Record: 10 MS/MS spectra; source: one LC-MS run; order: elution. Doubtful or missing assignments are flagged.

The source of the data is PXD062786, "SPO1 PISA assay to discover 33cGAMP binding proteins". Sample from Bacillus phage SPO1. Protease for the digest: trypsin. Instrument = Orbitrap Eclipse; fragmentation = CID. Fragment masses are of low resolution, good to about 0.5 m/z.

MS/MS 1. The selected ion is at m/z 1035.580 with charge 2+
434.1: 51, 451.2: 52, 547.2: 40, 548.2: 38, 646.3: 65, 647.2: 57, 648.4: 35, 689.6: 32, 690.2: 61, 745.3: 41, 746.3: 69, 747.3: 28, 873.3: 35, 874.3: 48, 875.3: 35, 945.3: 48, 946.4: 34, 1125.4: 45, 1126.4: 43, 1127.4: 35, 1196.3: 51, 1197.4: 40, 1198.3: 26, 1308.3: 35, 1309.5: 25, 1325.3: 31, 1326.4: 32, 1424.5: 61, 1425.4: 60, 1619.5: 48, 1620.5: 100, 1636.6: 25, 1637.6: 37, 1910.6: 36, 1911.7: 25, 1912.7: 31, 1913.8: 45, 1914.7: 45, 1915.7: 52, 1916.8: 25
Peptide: (tmtpro)-ELVVQAGNTGTQDK(tmtpro) at M+2
ID confidence: 40%
Competing matches: (tmtpro)-ELVVQAGN(deam)TGTQDK(tmtpro) at M+1 - 15%; (tmtpro)-ELVVQAGNTGTQ(deam)DK(tmtpro) at M+1 - 5%
Fragment ions for the leading candidate:
ion	m/z
b1+	434.1
y1+	451.2
b2+	547.2
b3+	646.3
b4+	745.3
b5+	873.3

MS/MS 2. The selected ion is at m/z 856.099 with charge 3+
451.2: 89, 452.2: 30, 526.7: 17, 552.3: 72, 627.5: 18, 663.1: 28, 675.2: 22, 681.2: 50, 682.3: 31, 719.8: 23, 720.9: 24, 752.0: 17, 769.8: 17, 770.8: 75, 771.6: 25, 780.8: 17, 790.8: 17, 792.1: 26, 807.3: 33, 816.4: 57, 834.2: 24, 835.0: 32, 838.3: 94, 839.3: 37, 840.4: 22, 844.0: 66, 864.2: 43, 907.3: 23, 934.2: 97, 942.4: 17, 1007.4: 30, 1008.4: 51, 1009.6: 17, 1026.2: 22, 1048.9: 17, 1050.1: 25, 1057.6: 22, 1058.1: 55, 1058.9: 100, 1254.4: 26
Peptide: (tmtpro)-TASVQNM(ox)AEWTGESAETK(tmtpro) at M+2
ID confidence: 90%
Molecular formula: C96[13C]14H176N24[15N]4O39S
Theoretical neutral mass: 2563.2721 Da
Residues whose order the peaks leave open: T1-V4, Q5-M7, A8-W10, G12-S14
Fragment ions:
ion	m/z
y1+	451.2
y1+ isotope	452.2
b7++	526.7
y2+	552.3
b4+	663.1
y3+	681.2
b10++	719.8
b11++	770.8
b14++	907.3
b15++ or y14-H2O++	942.4
y7-H2O+ or b16++	1007.4
b17++	1057.6

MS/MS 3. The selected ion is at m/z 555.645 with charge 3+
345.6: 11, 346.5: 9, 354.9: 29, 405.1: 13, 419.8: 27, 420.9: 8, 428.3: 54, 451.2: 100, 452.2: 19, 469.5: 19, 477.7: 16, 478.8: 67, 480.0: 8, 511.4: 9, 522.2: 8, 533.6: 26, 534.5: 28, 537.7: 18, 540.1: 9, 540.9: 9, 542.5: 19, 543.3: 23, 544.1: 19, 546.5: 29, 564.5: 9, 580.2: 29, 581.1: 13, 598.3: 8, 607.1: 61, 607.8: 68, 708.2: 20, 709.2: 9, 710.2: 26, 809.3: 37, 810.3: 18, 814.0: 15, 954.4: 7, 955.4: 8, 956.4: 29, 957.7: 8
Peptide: (tmtpro)-LYEVM(ox)QEK(tmtpro) at M+1
ID confidence: 99%
Molecular formula: C62[13C]14H124N12[15N]4O22S
Theoretical neutral mass: 1662.9148 Da
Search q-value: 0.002
Residues whose order the peaks leave open: L1-E3
Fragment ions:
ion	m/z
b4++	405.1
y4++	428.3
y1+	451.2
y1+ isotope	452.2
y5++	477.7
b5++	478.8
b6++ or y6++	542.5
y2+	580.2
b7-H2O++	598.3
b7++	607.1
y3+	708.2
y3+ isotope	709.2
b3+	710.2
b4+	809.3
b4+ isotope	810.3
y5+	954.4
b5+	956.4

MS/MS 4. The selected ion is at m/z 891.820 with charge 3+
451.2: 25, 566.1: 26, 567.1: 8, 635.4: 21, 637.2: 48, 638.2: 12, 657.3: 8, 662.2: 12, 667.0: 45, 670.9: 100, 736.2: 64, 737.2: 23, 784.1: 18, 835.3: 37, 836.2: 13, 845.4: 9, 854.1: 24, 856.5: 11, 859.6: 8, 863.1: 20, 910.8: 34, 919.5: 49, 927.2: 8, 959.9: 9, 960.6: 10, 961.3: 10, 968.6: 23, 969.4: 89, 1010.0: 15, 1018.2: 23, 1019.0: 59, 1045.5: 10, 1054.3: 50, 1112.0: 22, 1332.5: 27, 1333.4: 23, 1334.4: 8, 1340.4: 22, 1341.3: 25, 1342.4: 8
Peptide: (tmtpro)-TAHELANNNAPEGTLVVADK(tmtpro) at M+1
ID confidence: 98%
Molecular formula: C103[13C]14H192N28[15N]4O38
Theoretical neutral mass: 2671.4426 Da
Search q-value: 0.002
Residues whose order the peaks leave open: T1-L5, P11-E12, G13-T14
Fragment ions:
ion	m/z
y1+	451.2
y2+	566.1
y2+ isotope	567.1
b9++	635.4
y3+	637.2
y3+ isotope	638.2
b10-NH3++ or b10-H2O++	662.2
y10++	667.0
b10++	670.9
y4+	736.2
y4+ isotope	737.2
b12++	784.1
y5+	835.3
y5+ isotope	836.2
b5+	856.5
b14++	863.1
b15++	919.5
b6+	927.2
b16-H2O++	959.9
b16++	969.4
b17-NH3++ or b17-H2O++	1010.0
b17++	1019.0
b18-NH3++ or b18-H2O++	1045.5
b18++	1054.3
b19++	1112.0
y10+	1332.5
y10+ isotope	1333.4
b10+	1340.4

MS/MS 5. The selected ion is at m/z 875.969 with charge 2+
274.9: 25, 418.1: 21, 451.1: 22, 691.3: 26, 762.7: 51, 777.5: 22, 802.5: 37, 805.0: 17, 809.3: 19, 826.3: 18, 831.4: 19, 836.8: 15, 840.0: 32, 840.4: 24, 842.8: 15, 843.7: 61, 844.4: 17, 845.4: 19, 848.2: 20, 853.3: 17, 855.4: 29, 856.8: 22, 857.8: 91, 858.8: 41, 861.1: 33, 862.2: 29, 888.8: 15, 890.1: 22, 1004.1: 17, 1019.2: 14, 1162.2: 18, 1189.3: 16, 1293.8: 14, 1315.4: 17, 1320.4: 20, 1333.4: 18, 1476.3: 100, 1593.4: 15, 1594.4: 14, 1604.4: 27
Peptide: (tmtpro)-IGSSLVGNETGGVQQ at M+1
ID confidence: 25%
Competing matches: (tmtpro)-IGSSLVGN(deam)ETGGVQQ - 20%
Fragment ions for the leading candidate:
ion	m/z
y2+	274.9
b1+	418.1
b6+	861.1
y14-NH3+	1315.4

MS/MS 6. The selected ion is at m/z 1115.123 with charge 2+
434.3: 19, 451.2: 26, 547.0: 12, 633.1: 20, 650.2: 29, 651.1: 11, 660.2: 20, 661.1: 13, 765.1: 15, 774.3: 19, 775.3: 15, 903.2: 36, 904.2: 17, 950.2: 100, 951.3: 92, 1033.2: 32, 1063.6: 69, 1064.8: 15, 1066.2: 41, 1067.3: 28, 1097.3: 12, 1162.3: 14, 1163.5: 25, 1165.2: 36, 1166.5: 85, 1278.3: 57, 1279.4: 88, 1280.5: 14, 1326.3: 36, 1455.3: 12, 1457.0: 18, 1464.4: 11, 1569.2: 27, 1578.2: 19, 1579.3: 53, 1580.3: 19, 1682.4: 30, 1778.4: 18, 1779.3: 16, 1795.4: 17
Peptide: (tmtpro)-EILNEYVIGQDQAK(tmtpro) at M+1
ID confidence: 98%
Molecular formula: C87[13C]14H164N20[15N]4O31
Theoretical neutral mass: 2227.2345 Da
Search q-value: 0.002
Residues whose order the peaks leave open: E1-I2, G9-Q10, Q12-A13
Fragment ions:
ion	m/z
b1+ or y1-NH3+	434.3
y1+	451.2
b2+	547.0
y3-NH3+	633.1
y3+	650.2
y3+ isotope	651.1
b3+	660.2
y4+	765.1
b4+	774.3
b5+	903.2
b5+ isotope	904.2
y6+	950.2
y7+	1063.6
y7+ isotope	1064.8
b6+	1066.2
b6+ isotope	1067.3
y8+	1162.3
b7+	1165.2
b8+	1278.3

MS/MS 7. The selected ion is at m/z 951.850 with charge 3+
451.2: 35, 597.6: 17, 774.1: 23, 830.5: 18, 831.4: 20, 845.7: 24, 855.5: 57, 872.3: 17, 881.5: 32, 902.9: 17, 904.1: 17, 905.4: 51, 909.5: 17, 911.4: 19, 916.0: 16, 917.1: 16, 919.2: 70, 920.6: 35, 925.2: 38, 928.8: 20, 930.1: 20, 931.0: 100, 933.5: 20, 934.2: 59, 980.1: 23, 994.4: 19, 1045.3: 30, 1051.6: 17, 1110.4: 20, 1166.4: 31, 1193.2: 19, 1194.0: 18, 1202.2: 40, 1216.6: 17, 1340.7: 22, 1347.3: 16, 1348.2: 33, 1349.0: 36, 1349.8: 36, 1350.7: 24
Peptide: (tmtpro)-AIRDEFEPIGLNTLNNN(deam)GEK(tmtpro)
ID confidence: 15%
Competing matches: (tmtpro)-AIRDEFEPIGLNTLNNNGEK(tmtpro) at M+1 - 15%
Fragment ions for the leading candidate:
ion	m/z
y1+	451.2
b12++	830.5
y14++	909.5
b15++	994.4
b16++	1051.6
b19-H2O++	1193.2
b19++	1202.2

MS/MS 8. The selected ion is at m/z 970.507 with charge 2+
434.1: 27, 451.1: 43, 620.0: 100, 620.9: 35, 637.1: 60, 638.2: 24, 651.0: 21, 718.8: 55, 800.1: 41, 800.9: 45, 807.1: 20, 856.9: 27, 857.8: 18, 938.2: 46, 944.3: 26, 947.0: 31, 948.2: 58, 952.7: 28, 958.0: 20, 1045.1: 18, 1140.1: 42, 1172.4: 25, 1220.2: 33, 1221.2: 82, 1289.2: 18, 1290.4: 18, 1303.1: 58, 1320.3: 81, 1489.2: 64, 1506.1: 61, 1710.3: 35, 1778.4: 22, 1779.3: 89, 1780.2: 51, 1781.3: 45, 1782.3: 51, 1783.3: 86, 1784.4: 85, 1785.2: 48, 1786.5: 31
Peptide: (tmtpro)-EADVSWFYGEK(tmtpro) at M+1
ID confidence: 98%
Molecular formula: C78[13C]14H133N15[15N]4O26
Theoretical neutral mass: 1938.0020 Da
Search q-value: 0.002
Residues whose order the peaks leave open: A2-D3, S5-W6, G9-E10
Fragment ions:
ion	m/z
b1+	434.1
y1+	451.1
b3+	620.0
b3+ isotope	620.9
y3+	637.1
y3+ isotope	638.2
y8-H2O++	651.0
y4+	800.1
y5+	947.0
y7+	1220.2

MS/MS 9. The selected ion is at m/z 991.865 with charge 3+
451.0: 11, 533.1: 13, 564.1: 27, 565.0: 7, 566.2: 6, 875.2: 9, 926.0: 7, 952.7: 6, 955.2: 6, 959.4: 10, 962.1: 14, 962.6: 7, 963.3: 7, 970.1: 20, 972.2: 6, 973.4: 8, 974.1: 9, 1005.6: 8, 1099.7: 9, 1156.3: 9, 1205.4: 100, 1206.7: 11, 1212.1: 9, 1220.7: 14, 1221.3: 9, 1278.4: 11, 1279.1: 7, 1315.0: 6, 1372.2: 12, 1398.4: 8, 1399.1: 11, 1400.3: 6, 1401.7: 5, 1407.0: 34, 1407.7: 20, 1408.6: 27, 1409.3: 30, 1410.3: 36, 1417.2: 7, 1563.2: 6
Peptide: (tmtpro)-LDENGEPVQYISEYRPVDIK(tmtpro) at M+1
ID confidence: 85%
Molecular formula: C121[13C]14H212N28[15N]4O42
Theoretical neutral mass: 2971.5788 Da
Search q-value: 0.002
Residues whose order the peaks leave open: N4-E6, P7-R15, P16-D18
Fragment ions:
ion	m/z
y1+	451.0
b2+	533.1
y2+	564.1
y2+ isotope	565.0
y5+	875.2
b6+	962.1
y14++	1005.6
y17++	1156.3
b18++	1205.4
y18-NH3++ or y18-H2O++	1212.1
y18++	1220.7
y19++	1278.4

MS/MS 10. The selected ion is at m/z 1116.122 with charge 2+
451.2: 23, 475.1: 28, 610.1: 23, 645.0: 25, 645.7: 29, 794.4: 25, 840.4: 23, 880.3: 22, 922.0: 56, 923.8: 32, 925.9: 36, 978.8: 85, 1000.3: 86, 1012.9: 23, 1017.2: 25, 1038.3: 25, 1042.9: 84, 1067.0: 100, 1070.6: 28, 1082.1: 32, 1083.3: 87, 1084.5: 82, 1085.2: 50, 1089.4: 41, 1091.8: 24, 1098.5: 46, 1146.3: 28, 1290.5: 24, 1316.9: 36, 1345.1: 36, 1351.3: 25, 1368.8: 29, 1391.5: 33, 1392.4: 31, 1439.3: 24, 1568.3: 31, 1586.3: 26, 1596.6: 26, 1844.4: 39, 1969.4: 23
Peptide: unknown